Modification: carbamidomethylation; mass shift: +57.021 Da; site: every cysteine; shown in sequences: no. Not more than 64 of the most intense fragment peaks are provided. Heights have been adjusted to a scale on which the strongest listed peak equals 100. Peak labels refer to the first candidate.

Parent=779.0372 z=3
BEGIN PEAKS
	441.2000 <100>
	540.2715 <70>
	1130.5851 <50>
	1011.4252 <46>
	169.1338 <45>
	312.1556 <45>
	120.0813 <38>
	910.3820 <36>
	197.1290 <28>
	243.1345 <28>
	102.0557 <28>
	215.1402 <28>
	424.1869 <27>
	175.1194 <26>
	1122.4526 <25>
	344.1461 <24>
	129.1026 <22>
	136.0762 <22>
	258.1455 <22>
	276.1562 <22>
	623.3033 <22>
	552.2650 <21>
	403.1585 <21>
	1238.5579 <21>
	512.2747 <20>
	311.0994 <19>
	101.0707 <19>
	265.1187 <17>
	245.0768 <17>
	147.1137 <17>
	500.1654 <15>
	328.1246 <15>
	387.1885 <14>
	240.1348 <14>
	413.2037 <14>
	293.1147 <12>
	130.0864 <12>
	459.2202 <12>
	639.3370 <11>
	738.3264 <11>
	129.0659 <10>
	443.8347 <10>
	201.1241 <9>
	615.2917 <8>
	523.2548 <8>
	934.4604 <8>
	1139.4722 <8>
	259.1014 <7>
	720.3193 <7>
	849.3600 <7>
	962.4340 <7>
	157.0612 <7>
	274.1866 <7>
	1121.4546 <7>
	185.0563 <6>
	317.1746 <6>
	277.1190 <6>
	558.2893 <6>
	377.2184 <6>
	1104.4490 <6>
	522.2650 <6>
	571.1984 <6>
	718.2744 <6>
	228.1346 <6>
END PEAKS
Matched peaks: 147.11 y1+ +K | 276.16 y2+ +E | 552.27 y4+ +FE | 623.30 y5+ +A | 312.16 y5++ | 738.33 y6+ +D | 910.38 y8+ +GD | 1011.43 y9+ +T | 1139.47 y10+ +Q | 1238.56 y11+ +V | 259.10 b3+ +SNG | 459.22 b5+ +SL | 558.29 b6+ +V | 129.10 y1-H2O+ | 130.09 y1-NH3+ | 258.15 y2-H2O+ | 387.19 y3-H2O+ | 720.32 y6-H2O+ | 1122.45 y10-NH3+ | 185.06 b2-NH3+ | 328.12 b4-H2O+ | 540.27 b6-H2O+ | 344.15 int VDE | 441.20 int PVDE | 639.34 int PVDEVV | 101.07 imm Q | 102.06 imm E | 120.08 imm F
ID: SNGSLVPVDEVVQTGDDAFEEK
How sure: 99%
PTMs: none
Molecular formula: C99H155N25O40
Monoisotopic mass: 2334.0863 Da
Precursor mass error: +1.5 ppm
Bonds covered: 12 of 21
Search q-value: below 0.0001
Source protein: Leucine--tRNA ligase (leuS, A0AA87NR26)
Precursor neutral mass: 2334.090 Da
Stretches of unproven order: S1-G3, S4-L5, P7-V11, G15-D16, F19-E20

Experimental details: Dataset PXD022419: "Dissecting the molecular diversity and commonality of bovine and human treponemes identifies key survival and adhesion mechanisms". Conditions of this sample: material: cell pellet. Protein digestion was performed with trypsin. Acquisition instrument: Q Exactive.